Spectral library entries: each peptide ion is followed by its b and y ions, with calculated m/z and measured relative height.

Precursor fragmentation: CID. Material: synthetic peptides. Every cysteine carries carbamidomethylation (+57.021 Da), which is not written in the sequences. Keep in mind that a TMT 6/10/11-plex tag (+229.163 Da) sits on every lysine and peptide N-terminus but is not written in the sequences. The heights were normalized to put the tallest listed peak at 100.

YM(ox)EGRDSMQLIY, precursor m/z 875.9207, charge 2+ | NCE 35
{393.234, 4} b1+;{499.234, 7} b6++;{540.269, 2} b2+;{606.290, 1} y10++;{608.270, 2} b8++
{669.312, 7} b3+;{672.300, 25} b9++;{726.333, 3} b4+;{728.842, 72} b10++;{754.380, 4} y6+
{785.384, 100} b11++;{997.461, 12} b6+;{1082.530, 13} y9+;{1211.573, 3} y10+;{1215.534, 1} b8+
{1343.592, 2} b9+;{1358.608, 3} y11+;{1456.676, 3} b10+

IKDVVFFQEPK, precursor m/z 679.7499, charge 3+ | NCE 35
{237.168, 3} y2++;{343.254, 2} b1+;{350.760, 2} b2++;{376.276, 10} y1+;{408.273, 51} b3++
{439.253, 1} y5++;{457.807, 21} b4++;{473.328, 100} y2+;{507.342, 42} b5++;{580.876, 61} b6++
{602.371, 16} y3+;{654.410, 35} b7++;{718.439, 57} b8++;{730.430, 15} y4+;{782.961, 71} b9++
{815.539, 3} b3+;{847.998, 2} y10++;{877.498, 15} y5+;{914.608, 3} b4+;{1013.676, 9} b5+
{1024.567, 13} y6+;{1123.635, 4} y7+;{1160.744, 6} b6+;{1222.703, 7} y8+;{1307.813, 4} b7+
{1564.914, 1} b9+

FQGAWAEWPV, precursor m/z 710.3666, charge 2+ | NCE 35
{215.139, 24} y2+;{377.239, 1} b1+;{401.218, 14} y3+;{505.297, 1} b2+;{530.261, 4} y4+
{601.298, 5} y5+;{633.356, 5} b4+;{787.377, 2} y6+;{819.435, 8} b5+;{890.472, 6} b6+
{1019.515, 41} b7+;{1205.594, 100} b8+

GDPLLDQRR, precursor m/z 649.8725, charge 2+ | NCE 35
{287.192, 3} b1+;{331.220, 2} y2+;{402.219, 100} b2+;{449.267, 28} y7++;{459.279, 21} y3+
{506.780, 2} y8++;{562.817, 6} b8++;{574.306, 2} y4+;{612.355, 3} b4+;{725.440, 3} b5+
{840.466, 34} b6+;{897.526, 41} y7+;{968.525, 1} b7+;{1124.626, 15} b8+

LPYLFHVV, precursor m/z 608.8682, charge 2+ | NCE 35
{343.254, 4} b1+;{354.214, 6} y3+;{500.795, 100} b6++;{501.282, 96} y4+;{550.329, 96} b7++
{603.370, 1} b3+;{716.454, 9} b4+;{863.523, 39} b5+;{874.482, 4} y7+;{1000.582, 3} b6+

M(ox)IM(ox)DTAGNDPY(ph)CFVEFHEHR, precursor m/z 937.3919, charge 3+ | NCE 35
{312.178, 3} y2+;{377.206, 1} b1+;{441.220, 3} y3+;{490.290, 1} b2+;{550.767, 2} y8++
{578.279, 6} y4+;{630.783, 3} y9++;{637.325, 1} b3+;{725.348, 10} y5+;{752.297, 8} y10++
{752.352, 18} b4+;{800.824, 100} y11++;{853.400, 3} b5+;{854.390, 12} y6+;{858.337, 5} y12++
{915.359, 5} y13++;{924.437, 2} b6+;{953.459, 4} y7+;{979.388, 2} y15++;{981.458, 4} b7+
{1029.912, 10} y16++;{1095.501, 5} b8+;{1100.527, 3} y8+;{1160.943, 1} y18++;{1185.478, 2} b17++
{1210.528, 37} b9+;{1217.485, 2} y19++;{1249.999, 3} b18++;{1260.558, 3} y9+;{1318.528, 3} b19++
{1600.640, 2} y11+

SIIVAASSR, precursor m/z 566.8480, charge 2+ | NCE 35
{175.119, 31} y1+;{246.132, 3} y5++;{262.151, 7} y2+;{295.666, 3} y6++;{317.202, 39} b1+
{349.183, 6} y3+;{352.208, 2} y7++;{408.751, 3} y8++;{420.220, 14} y4+;{430.286, 51} b2+
{491.257, 34} y5+;{543.370, 80} b3+;{590.326, 46} y6+;{642.439, 83} b4+;{703.410, 99} y7+
{713.476, 100} b5+;{784.513, 71} b6+;{816.494, 52} y8+;{871.545, 33} b7+;{958.577, 24} b8+